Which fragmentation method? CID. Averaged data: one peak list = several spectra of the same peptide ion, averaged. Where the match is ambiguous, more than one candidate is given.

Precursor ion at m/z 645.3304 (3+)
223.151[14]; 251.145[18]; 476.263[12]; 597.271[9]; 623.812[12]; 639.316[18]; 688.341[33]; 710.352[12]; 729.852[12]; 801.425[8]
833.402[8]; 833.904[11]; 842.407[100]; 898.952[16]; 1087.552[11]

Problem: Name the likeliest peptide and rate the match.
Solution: {"HLPQYAHGTQLPDLESK": "99%"}

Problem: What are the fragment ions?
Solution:
y6	688.341
y7	801.425
y10	1087.552
y15²⁺	842.407
y16²⁺	898.952
b2	251.145
b5	639.316
b6	710.352
b11²⁺	623.812
b13²⁺	729.852
y15-H2O²⁺	833.402
y15-NH3²⁺	833.904
a2	223.151
int PQYAH	597.271

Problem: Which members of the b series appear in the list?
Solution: b2, b5, b6, b11 and b13.

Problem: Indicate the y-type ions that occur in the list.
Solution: y6, y7, y10, y15 and y16.

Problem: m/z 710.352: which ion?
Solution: The ion at m/z 710.352 is b6, corresponding to the first 6 residues (HLPQYA), charge 1+.